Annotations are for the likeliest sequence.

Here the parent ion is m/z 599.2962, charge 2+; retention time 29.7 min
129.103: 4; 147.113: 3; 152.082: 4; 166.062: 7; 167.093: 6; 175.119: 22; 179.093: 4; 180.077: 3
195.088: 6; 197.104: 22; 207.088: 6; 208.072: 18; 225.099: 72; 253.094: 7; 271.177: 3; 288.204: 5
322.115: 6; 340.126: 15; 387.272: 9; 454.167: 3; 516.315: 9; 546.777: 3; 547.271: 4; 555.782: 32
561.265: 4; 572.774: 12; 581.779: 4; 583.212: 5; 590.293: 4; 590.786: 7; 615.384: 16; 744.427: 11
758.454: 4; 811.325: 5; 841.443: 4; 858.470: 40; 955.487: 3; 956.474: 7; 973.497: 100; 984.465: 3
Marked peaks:
y1	175.12
a2	197.10
b2-H2O	207.09
b2	225.10
internal-HD	253.09
y2-NH3	271.18
y2	288.20
b3-H2O	322.12
b3	340.13
y3	387.27
b4	454.17
y4	516.32
y9-H2O²⁺	546.78
y9-NH3²⁺	547.27
y9²⁺	555.78
b5	583.21
parent-H2O²⁺	590.29
parent-NH3²⁺	590.79
y5	615.38
y6	744.43
b7	811.33
y7-NH3	841.44
y7	858.47
y8-H2O	955.49
y8-NH3	956.47
y8	973.50
Shortlist:
  SHDNEVEVLR | 99%
Intensity explained: 83%
Protein match: Unconventional myosin-Va (myo5aa, A0AB32TCA0)
Precursor neutral mass: 1196.578 Da

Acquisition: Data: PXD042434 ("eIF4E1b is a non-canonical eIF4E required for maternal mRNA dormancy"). The sample was sourced from Danio rerio. The digesting enzyme was trypsin. Note that fragmentation was by HCD.